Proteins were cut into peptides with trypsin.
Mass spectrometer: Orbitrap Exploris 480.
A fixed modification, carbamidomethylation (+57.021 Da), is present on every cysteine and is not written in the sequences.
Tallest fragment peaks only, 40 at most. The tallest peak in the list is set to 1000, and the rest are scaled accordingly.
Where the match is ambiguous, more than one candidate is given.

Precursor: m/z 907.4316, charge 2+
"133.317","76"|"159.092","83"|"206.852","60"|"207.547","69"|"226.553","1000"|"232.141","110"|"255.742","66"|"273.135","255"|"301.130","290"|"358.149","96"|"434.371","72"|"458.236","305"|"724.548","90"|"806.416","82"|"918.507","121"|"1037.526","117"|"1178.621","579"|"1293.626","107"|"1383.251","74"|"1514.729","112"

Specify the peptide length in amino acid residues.
Its length is 15 residues.

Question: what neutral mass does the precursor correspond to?
1812.849 Da, which is the difference m/z − 1.00728 multiplied by 2.

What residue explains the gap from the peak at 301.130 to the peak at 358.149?
Observed 57.019, residue mass 57.021, matched to glycine (G).

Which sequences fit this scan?
NWGYDPYLFTVPEGR
Probability correct: 99%
Next best: -

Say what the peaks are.
immonium W at 159.092, y2 at 232.141, a2 at 273.135, b2 at 301.130, b3 at 358.149, y4 at 458.236, y8 at 918.507, y10 at 1178.621, y11 at 1293.626

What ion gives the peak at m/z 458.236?
The identity of the m/z 458.236 peak is y4: the last 4 residues (PEGR), charge 1+.